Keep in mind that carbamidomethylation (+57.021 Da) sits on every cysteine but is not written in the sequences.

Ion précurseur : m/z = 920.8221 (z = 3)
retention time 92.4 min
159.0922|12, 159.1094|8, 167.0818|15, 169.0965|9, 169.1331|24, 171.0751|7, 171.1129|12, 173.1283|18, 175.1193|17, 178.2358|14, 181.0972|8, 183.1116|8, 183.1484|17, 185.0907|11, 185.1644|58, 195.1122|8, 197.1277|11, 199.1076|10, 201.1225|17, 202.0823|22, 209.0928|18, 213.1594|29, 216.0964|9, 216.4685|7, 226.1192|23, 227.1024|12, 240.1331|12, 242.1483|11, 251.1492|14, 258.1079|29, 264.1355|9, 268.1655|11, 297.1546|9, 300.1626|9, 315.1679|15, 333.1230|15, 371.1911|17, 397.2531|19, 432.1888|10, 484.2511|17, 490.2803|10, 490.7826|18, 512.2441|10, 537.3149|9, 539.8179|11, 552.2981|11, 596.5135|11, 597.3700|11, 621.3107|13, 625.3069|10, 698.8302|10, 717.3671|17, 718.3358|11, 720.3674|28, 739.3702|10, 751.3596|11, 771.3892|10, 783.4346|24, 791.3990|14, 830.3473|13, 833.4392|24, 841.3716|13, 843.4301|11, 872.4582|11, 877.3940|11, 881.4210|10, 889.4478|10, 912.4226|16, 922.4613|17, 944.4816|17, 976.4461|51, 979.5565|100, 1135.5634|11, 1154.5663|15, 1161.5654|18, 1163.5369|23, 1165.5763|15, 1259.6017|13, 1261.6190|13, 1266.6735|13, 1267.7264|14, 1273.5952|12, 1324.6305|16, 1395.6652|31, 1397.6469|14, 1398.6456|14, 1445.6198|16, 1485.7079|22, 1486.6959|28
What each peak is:
y3 +HLK	397.2531
y5 +SL	597.3700
y7 +AD	783.4346
y9 +PV	979.5565
y9²⁺	490.2803
y10²⁺ +V	539.8179
b3 +GAE	258.1079
b4 +I	371.1911
b8	771.3892
b11 +FKD	1161.5654
b12 +Y	1324.6305
b13 +A	1395.6652
b15²⁺ +VS	791.3990
b14-NH3²⁺	739.3702
internal-PVA	268.1655
Peptide call: GAEILADTFKDYAVSTVPVADSLHLK
Conf.: fairly confident
Could also be: none found
PTMs: none
Elemental formula: C125H198N30O40
Mass error: +2.3 ppm
Explained intensity: 23%
From protein: N(G),N(G)-dimethylarginine dimethylaminohydrolase 1 (Ddah1, Q9CWS0)
Residues: 150-175
Taxon: Mus musculus
Precursor neutral mass: 2759.444 Da

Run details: Sample from Mus musculus. The sample: strain: C57; material: sensorimotor cortex homogenate; treatment: alpha-synuclein preformed fibrils; time: 3 months post-injection; extract: phosphopeptide enrichment (PolyMAC). Digestion: trypsin. The spectra come from Orbitrap Fusion Lumos, and fragmentation was by HCD.